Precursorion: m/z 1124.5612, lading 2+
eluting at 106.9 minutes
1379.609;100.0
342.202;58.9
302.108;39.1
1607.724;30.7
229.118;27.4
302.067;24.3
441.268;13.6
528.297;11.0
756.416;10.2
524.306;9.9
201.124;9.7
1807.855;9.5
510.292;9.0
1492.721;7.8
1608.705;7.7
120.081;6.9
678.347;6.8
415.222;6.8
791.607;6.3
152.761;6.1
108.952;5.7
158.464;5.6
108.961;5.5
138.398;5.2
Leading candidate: DLIVSIDLPEEMSQSSLESR
Estimated confidence: strong
Formula: C94H158N24O37S
Precursor error: +6.1 ppm
Share of listed intensity explained: 71%
Bonds covered: 8 of 19
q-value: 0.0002
Order taken from the database: D1-L2, P9-Q14, S15-R20
Interpreted peaks: 1379.609 y12, 342.202 b3, 1607.724 y14, 229.118 b2, 441.268 b4, 528.297 b5, 756.416 b7, 201.124 a2, 1807.855 y16, 510.292 b5-H2O, 1492.721 y13, 678.347 y6, 415.222 int(VSID)

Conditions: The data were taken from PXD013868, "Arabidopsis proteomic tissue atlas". Sample organism: Arabidopsis thaliana. The sample: strain: Columbia-0; genotype: wild type. Digested with trypsin. Spectra were recorded on Q Exactive HF using HCD fragmentation.